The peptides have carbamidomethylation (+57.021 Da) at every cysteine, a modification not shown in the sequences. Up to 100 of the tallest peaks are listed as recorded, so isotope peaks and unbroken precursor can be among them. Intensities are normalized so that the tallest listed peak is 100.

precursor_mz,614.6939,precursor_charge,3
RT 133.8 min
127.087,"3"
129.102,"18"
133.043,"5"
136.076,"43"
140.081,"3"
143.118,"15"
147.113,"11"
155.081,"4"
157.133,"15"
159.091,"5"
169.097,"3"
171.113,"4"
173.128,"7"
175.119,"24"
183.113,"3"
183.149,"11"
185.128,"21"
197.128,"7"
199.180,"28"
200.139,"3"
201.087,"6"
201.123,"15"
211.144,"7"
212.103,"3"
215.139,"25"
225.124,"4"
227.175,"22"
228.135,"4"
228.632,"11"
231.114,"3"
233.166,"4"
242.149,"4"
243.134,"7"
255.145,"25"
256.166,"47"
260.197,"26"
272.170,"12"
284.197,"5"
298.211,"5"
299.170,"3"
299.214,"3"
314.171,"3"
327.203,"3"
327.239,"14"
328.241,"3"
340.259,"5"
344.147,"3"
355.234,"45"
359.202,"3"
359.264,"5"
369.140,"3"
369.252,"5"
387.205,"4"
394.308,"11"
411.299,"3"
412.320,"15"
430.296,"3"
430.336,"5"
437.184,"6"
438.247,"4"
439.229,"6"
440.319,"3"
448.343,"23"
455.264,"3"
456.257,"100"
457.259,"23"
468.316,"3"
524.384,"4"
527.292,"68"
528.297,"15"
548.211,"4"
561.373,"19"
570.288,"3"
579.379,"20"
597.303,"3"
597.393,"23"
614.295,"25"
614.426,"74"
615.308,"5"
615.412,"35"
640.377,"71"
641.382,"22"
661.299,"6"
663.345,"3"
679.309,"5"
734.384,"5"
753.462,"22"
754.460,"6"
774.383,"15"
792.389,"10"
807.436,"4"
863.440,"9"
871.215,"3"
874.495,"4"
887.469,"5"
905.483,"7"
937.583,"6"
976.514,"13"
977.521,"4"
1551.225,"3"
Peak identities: 133.043 imm. C(cam), 136.076 imm. Y, 157.133 int(LA-CO), 169.097 int(AP), 175.119 y1, 185.128 int(LA), 199.180 int(LL-CO), 215.139 a2, 225.124 b2-H2O, 227.175 int(LL), 228.632 y4 2+, 243.134 b2, 255.145 y2-NH3, 272.170 y2, 298.211 int(LLA), 340.259 int(LLL), 359.202 y3, 387.205 int(CLL), 411.299 int(LLLA), 437.184 int(LYC), 438.247 y4-H2O, 439.229 y4-NH3, 456.257 y4, 457.259 y4 isotope, 527.292 y5, 528.297 y5 isotope, 548.211 b4-H2O, 640.377 y6, 641.382 y6 isotope, 661.299 b5-H2O, 679.309 b5, 753.462 y7, 754.460 y7 isotope, 774.383 b6-H2O, 792.389 b6, 887.469 b7-H2O, 905.483 b7, 937.583 y9, 976.514 b8, 977.521 b8 isotope
ID: ELYCLLLALLLAPSPR [high]
Modified residues: only the fixed ones; Calculated mass: 1841.0485 Da; Precursor error: +6.2 ppm; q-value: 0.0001; Species: Homo sapiens; Precursor neutral mass: 1841.060 Da; Order not fixed by the main ion series: E1-L2, Y3-L5

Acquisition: Sample: Homo sapiens. Sample conditions: strain: VM-CUB-1; material: cultured cells; genotype: empty vector control; health: urothelial carcinoma; medium: DMEM GlutaMAX with 10% fetal calf serum. The proteins were cleaved with trypsin. Acquired on Q Exactive with HCD.